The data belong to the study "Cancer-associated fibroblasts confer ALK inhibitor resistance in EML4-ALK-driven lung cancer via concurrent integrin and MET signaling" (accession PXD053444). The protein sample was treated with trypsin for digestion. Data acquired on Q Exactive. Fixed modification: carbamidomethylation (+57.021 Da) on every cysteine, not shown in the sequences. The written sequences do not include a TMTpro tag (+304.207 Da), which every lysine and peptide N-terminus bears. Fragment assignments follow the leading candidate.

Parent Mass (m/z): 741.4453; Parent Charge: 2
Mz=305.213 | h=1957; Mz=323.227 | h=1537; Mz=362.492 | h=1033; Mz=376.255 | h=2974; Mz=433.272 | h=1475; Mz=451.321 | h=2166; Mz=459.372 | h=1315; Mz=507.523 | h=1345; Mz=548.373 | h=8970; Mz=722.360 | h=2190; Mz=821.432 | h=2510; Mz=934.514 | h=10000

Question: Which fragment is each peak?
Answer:
305.213: intact tag
376.255: b1
451.321: y1
548.373: y2
722.360: b3
821.432: b4
934.514: b5

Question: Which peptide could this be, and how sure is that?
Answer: AWCVIPK
Certainty: 0.98

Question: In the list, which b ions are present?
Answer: b1, b3, b4 and b5.

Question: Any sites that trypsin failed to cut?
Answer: Missed sites: 0.

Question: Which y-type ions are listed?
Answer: y1 and y2.